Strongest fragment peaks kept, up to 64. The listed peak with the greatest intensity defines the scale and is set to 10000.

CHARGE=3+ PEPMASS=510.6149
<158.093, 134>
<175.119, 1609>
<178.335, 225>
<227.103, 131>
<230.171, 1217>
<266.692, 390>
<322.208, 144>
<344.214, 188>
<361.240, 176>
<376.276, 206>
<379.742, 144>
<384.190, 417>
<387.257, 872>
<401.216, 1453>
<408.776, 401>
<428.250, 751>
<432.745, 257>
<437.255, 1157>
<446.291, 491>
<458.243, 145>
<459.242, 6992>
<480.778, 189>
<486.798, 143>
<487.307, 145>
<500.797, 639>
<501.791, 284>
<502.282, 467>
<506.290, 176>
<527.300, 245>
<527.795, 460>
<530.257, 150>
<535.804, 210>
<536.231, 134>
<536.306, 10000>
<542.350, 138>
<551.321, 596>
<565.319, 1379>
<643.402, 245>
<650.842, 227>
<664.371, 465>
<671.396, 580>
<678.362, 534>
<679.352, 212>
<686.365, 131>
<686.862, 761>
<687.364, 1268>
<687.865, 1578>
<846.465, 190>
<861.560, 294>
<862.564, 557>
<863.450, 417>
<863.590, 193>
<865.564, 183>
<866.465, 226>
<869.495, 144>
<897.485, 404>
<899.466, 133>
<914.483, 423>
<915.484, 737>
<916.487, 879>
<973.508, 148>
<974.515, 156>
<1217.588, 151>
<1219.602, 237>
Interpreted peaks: 175.12 y1, 401.22 y3, 530.26 y4, 536.31 y7++, 344.21 b2, 459.24 b3, 500.80 b6++, 565.32 b7++, 678.36 b9++, 158.09 y1-NH3, 384.19 y3-NH3, 527.30 y7-H2O++, 527.80 y7-NH3++, 227.10 internal EP, 487.31 internal K[TMT6plex]E, 542.35 internal PSK[TMT6plex], 671.40 internal PSK[TMT6plex]E, 230.17 intact tag
Top candidate: [TMT6plex]-GGDPSK[TMT6plex]EPER
Estimated probability: 99%
Modified residues: a TMT 6/10/11-plex tag on the N-terminus and a TMT 6/10/11-plex tag on K6 | Matched intensity: 60% | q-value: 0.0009 | Source protein: NADH dehydrogenase [ubiquinone] 1 beta subcomplex subunit 8, mitochondrial (NDUFB8, O95169) | Location: 171-180 | Organism: Homo sapiens | Observed mass: 1528.823 Da | Order taken from the database: G1-G2, P4-K6, P8-E9

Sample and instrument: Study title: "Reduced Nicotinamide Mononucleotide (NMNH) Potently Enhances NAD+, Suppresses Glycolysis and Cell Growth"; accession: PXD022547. Biological source: Homo sapiens. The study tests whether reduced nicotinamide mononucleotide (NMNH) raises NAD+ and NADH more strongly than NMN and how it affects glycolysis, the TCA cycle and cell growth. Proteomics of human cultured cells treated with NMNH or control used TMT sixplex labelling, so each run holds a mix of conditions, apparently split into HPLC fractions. Sample details: material: cultured cells. Peptides were generated by digestion with trypsin. Spectra were acquired by HCD fragmentation; the instrument was Orbitrap Fusion Lumos.